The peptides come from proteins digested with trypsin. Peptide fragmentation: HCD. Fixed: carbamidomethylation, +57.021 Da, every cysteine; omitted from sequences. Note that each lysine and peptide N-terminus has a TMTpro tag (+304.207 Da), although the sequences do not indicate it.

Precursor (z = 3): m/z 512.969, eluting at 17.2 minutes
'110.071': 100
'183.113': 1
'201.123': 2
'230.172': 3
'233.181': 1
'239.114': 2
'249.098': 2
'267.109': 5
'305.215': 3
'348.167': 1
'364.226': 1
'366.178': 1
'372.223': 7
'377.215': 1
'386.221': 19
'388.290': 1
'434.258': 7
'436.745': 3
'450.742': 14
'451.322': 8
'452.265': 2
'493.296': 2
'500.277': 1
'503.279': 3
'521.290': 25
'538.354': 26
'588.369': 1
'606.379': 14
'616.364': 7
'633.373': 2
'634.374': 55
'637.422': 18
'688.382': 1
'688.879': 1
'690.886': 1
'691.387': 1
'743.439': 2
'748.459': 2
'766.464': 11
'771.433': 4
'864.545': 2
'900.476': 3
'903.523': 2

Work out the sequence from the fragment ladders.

The precursor ion (m/z 512.969, charge 3+) has a neutral mass of 1535.885 Da.

The y series is read from the C-terminus and starts from water plus a proton (19.018):
y1 451.322: +432.304 = K(+304.21)
y2 538.354: +87.032 = S
y3 637.422: +99.068 = V
y4 766.464: +129.042 = E
y5 903.523: +137.059 = H
Delta mass, final y ion to intact peptide (MH+): 633.37 = an unassigned stretch

b ions read from the N-terminal end; the starting point is a proton (1.007):
b1 434.258: +433.251 = E with the terminal +304.21
b2 521.290: +87.032 = S
b3 634.374: +113.084 = L/I
b4 771.433: +137.059 = H
b5 900.476: +129.043 = E
Spacing between the final b ion and MH+ minus water: 618.41 = an unassigned stretch

Match: ESLHEVSK, calculated mass 1535.880 Da. Caveat: nothing in these steps tells L from I.

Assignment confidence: confident, 99%
Peak assignments: Imm-H (110.071); b(3) (634.374); y(2) (538.354); b(2) (521.290); b(4) 2+ (386.221); y(3) (637.422); b(5) 2+ (450.742); a(3) (606.379); y(4) (766.464); y(1) (451.322); b(3)-H2O (616.364); b(1) (434.258); int HE (267.109); b(4) (771.433); b(5) (900.476); b(2)-H2O (503.279); intact tag (305.215); int SL (201.123); y(5) 2+ (452.265); int HE-CO (239.114); y(4)-H2O (748.459); int HE-H2O (249.098); y(5) (903.523); a(2) (493.296); a(4) (743.439); int HEV-H2O (348.167); int SL-H2O (183.113); b(6) 2+ (500.277); b(4)-H2O 2+ (377.215); int HEV (366.178)